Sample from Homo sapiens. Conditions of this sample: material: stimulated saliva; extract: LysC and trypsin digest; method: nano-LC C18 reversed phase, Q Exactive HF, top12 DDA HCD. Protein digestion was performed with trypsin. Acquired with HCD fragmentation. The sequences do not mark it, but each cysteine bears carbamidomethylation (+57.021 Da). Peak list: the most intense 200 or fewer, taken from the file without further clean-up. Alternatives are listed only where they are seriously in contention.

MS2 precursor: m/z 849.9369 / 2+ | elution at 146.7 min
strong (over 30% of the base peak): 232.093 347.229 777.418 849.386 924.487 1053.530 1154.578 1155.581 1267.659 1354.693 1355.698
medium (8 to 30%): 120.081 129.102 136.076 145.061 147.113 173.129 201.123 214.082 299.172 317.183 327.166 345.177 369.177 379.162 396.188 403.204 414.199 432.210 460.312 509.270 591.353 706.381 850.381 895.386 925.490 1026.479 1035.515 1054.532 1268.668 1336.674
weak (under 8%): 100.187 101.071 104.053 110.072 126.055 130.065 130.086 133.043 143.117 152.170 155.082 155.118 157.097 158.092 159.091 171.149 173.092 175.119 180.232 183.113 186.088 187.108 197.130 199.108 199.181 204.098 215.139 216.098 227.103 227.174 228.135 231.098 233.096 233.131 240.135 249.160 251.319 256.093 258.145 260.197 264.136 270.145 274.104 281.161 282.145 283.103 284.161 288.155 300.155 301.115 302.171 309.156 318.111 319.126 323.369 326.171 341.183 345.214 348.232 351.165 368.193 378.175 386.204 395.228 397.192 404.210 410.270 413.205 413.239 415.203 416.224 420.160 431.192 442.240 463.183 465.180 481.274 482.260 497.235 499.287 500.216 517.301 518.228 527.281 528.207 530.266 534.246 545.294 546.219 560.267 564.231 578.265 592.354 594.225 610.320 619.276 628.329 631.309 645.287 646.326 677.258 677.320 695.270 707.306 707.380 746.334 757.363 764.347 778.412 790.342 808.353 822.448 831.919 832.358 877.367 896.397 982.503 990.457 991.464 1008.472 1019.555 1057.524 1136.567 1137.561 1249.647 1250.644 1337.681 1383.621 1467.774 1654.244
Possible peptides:
- SGSLSLTQ[+0.9840]FADMISLK [0.99]
Modified residues: deamidation on Q8
Bond coverage: 14 of 15
Neutral mass: 1697.859 Da
Residues whose order the peaks leave open: S1-G2
Fragment ions: y10 (1154.578), y12 (1354.693), b3 (232.093), y8 (924.487), y9 (1053.530), y10 M+1 (1155.581), y11 (1267.659), y3 (347.229), y7 (777.418), y12 M+1 (1355.698), b3-H2O (214.082), b5-H2O (414.199), y5 (591.353), int SL (201.123), b4-H2O (327.166), y6 (706.381), y9 M+1 (1054.532), y8 M+1 (925.490), y4 (460.312), y11 M+1 (1268.668), imm(F) (120.081), y1 (147.113), y1-H2O (129.102), int SL-CO (173.129), b5 (432.210), a4 (317.183), b2 (145.061), y9-H2O (1035.515), y12-H2O (1336.674), b4 (345.177), int SLS-H2O (270.145), y1-NH3 (130.086), int GSL-H2O (240.135), b6-H2O (527.281), int LT (215.139), a3 (204.098), y6 M+1 (707.380), y11-H2O (1249.647), y2 (260.197), int TQ[+0.9840] (231.098), y12-H2O M+1 (1337.681), int SL-H2O (183.113), b7-H2O (628.329), y5 M+1 (592.354), y10-H2O (1136.567), y3 M+1 (348.232), int FADM (465.180), int SLT-H2O (284.161), int Q[+0.9840]FAD (463.183), int SLS (288.155), int GSL (258.145), b5-H2O M+1 (415.203), int SLT (302.171), y10-H2O M+1 (1137.561), y13 (1467.774), b3 M+1 (233.096), int LT-H2O (197.130), y11-H2O M+1 (1250.644), b6 (545.294), imm(M) (104.053), int ADM (318.111), a6 (517.301)